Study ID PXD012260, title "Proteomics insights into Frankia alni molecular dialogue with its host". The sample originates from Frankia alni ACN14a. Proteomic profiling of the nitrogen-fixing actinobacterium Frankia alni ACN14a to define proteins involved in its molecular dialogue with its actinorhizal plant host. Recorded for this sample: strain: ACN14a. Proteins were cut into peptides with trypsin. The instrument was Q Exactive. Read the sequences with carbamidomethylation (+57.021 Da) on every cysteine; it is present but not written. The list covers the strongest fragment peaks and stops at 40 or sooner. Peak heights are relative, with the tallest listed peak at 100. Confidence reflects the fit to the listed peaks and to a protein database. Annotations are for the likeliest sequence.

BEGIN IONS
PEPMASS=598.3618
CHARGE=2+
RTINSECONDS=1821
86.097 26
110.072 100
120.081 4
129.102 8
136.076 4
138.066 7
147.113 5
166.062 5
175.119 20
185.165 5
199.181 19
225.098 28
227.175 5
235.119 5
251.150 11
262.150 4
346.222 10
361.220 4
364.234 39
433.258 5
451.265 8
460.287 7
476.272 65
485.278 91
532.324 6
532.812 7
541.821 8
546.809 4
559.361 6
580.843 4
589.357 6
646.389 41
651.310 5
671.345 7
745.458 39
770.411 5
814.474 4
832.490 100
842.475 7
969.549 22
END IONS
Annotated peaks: 175.119 y1+ +R; 262.150 y2+ +S; 361.220 y3+ +V; 460.287 y4+ +V; 559.361 y5+ +V; 646.389 y6+ +S; 745.458 y7+ +V; 832.490 y8+ +S; 969.549 y9+ +H; 485.278 y9++; 541.821 y10++ +L; 227.175 b2+ +LL; 364.234 b3+ +H; 451.265 b4+ +S; 814.474 y8-H2O+; 476.272 y9-H2O++; 532.812 y10-H2O++; 346.222 b3-H2O+; 433.258 b4-H2O+; 532.324 b5-H2O+; 199.181 a2+; 589.357 precursor-H2O++; 225.098 int(HS); 251.150 int(LH); 86.097 Imm-L/I; 110.072 Imm-H
Interpretation: LLHSVSVVVSR
Posterior probability: 99%
Elemental formula: C53H94N16O15
Theoretical neutral mass: 1194.7085 Da
Mass error: +0.5 ppm
Backbone bonds with an ion: 10 of 10
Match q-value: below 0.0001
Protein match: Mycothiol-dependent maleylpyruvate isomerase metal-binding domain-containing protein (FRAAL6196, Q0RCK5)
Protein positions: 44-54
Taxon: Frankia alni
Observed mass: 1194.709 Da
Order not fixed by the main ion series: none